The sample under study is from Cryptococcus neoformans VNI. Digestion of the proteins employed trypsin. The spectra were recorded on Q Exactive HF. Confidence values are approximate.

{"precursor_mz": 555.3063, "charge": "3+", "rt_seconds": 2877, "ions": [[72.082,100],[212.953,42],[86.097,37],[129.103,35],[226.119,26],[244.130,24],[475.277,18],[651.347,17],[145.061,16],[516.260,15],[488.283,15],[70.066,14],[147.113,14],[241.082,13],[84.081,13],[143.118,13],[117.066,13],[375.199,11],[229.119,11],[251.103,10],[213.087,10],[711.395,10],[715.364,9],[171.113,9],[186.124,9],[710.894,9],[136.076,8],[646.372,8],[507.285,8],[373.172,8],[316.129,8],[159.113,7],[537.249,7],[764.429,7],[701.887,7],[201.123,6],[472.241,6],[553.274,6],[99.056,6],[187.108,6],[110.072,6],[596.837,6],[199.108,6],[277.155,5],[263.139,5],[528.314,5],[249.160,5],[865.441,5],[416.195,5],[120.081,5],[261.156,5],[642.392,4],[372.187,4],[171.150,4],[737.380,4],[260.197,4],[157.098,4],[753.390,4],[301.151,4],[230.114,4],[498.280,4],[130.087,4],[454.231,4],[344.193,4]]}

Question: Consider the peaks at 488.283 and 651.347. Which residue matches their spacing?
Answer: Gap 163.064: tyrosine (Y), residue mass 163.063.

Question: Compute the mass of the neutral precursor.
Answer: 1662.897 Da, where the mass equals 3 times (m/z − 1.00728).

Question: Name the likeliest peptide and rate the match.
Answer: GSVEVKDGKLYINNK
P(correct): 99%

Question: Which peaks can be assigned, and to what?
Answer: 72.082 V immonium; 84.081 K-NH3 immonium; 86.097 L/I immonium; 117.066 a2; 129.103 y1-H2O; 130.087 y1-NH3; 136.076 Y immonium; 145.061 b2; 147.113 y1; 159.113 internal SV-CO; 186.124 internal GK; 187.108 internal SV; 201.123 internal VE-CO; 226.119 b3-H2O; 229.119 internal VE; 244.130 b3; 249.160 internal LY-CO; 261.156 y2; 277.155 internal LY; 373.172 b4; 375.199 y3; 454.231 b5-H2O; 472.241 b5; 475.277 y8^2; 488.283 y4; 498.280 b10-H2O^2; 507.285 b10^2; 596.837 y10^2; 646.372 y11^2; 651.347 y5; 701.887 y12-H2O^2; 710.894 y12^2; 711.395 y12^2 M+1; 715.364 b7; 764.429 y6
Looks chimeric with: SGVGAGYAADLK (2+), giving 260.197 y2; 301.151 b4; 372.187 b5; 737.380 y7; 865.441 y9